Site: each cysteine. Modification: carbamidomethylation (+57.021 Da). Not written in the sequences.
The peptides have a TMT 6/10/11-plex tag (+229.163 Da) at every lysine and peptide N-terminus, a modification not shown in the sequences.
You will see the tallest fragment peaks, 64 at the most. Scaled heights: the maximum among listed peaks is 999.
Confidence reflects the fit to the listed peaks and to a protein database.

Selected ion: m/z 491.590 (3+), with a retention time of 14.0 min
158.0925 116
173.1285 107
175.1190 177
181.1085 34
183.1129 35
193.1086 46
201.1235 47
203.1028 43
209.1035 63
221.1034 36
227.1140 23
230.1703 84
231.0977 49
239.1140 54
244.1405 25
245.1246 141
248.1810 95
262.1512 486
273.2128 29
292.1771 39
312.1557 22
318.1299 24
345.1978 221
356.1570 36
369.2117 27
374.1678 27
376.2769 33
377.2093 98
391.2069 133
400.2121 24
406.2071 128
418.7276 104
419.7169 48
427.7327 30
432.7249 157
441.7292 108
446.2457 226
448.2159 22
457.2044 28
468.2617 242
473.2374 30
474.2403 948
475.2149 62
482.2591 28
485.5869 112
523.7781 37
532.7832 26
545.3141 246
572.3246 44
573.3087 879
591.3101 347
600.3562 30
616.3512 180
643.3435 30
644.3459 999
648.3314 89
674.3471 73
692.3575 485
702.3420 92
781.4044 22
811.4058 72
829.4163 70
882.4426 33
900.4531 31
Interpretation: DEVAHTVTESR [very high, 99%]
Theoretical neutral mass: 1471.7470 Da | Share of listed intensity explained: 84% | Backbone bonds with an ion: 8 of 10 | Observed mass: 1471.748 Da
Matched peaks: {"y1-NH3": 158.0925, "int TV-CO": 173.1285, "y1": 175.1190, "int AH-CO": 181.1085, "int TV-H2O": 183.1129, "int TV": 201.1235, "int TE-CO": 203.1028, "int AH": 209.1035, "int HT-H2O": 221.1034, "whole tag": 230.1703, "int TE": 231.0977, "int HT": 239.1140, "y2-H2O": 244.1405, "y2-NH3": 245.1246, "y2": 262.1512, "int TES": 318.1299, "b1": 345.1978, "y3-NH3": 374.1678, "b5^2": 391.2069, "y7-H2O^2": 406.2071, "b6-H2O^2": 432.7249, "b6^2": 441.7292, "a2": 446.2457, "b2": 474.2403, "y4-NH3": 475.2149, "b7-H2O^2": 482.2591, "precursor-H2O^3": 485.5869, "b8-H2O^2": 532.7832, "a3": 545.3141, "b3": 573.3087, "y5": 591.3101, "a4": 616.3512, "b4": 644.3459, "y6-H2O": 674.3471, "y6": 692.3575, "b5": 781.4044, "y7-H2O": 811.4058, "y7": 829.4163, "y8": 900.4531}

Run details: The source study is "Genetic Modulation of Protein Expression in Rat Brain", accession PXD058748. Taxonomy: Rattus norvegicus. Sample conditions: material: whole brain. Cleaved with trypsin. MS/MS on Orbitrap Fusion, fragmentation by HCD.